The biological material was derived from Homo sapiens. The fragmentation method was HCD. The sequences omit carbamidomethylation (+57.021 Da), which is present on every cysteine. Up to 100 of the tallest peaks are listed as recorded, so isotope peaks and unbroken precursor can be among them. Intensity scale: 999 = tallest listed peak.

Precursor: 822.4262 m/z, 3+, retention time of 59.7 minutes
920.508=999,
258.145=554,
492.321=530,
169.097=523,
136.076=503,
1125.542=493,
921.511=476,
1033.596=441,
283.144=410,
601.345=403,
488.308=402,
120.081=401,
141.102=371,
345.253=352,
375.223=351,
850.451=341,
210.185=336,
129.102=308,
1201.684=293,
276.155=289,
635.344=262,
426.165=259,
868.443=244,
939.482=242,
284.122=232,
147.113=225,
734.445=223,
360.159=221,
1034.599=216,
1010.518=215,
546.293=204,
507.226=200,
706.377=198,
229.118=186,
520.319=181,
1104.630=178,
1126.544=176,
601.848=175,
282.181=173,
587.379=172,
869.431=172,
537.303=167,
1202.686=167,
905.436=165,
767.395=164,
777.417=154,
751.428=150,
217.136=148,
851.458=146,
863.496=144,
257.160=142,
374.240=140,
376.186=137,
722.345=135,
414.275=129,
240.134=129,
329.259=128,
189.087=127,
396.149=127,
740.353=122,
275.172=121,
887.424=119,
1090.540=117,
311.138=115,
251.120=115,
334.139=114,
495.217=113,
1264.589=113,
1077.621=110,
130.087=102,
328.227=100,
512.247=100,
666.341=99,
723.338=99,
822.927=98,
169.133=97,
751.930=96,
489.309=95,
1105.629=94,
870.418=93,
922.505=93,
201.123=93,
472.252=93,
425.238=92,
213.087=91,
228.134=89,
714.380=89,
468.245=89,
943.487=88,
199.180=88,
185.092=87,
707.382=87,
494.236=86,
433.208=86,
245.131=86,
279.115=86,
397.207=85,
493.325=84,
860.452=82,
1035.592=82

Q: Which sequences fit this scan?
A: STGQGVDLFMLDPALGEFVLVEK
Confidence: 0.99
Next best: nothing close

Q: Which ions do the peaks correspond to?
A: 120.08 is immonium F | 129.10 is y1-H2O+ | 130.09 is y1-NH3+ | 147.11 is y1+ | 189.09 is b2+ | 258.15 is y2-H2O+ | 276.16 is y2+ | 282.18 is int PAL | 284.12 is int DPA | 334.14 is int GEF | 360.16 is int MLD | 375.22 is y3+ | 376.19 is int DLF | 397.21 is int LDPA | 433.21 is int GEFV | 468.25 is int PALGE | 488.31 is y4+ | 489.31 is y4+ isotope | 507.23 is int DLFM | 512.25 is b6-H2O+ | 587.38 is y5+ | 601.35 is y11++ | 601.85 is y11++ isotope | 734.45 is y6+ | 740.35 is b8-H2O+ | 887.42 is b9-H2O+ | 905.44 is b9+ | 920.51 is y8+ | 921.51 is y8+ isotope | 1033.60 is y9+ | 1034.60 is y9+ isotope | 1104.63 is y10+ | 1105.63 is y10+ isotope | 1201.68 is y11+ | 1202.69 is y11+ isotope | 1264.59 is b12+

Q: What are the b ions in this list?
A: b2, b9 and b12.

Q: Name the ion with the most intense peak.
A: m/z 920.508 is identified as y8+, representing the last 8 residues (GEFVLVEK), charge 1+.

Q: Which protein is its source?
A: Fructose-1,6-bisphosphatase isozyme 2 (FBP2, O00757), residues 177 to 199.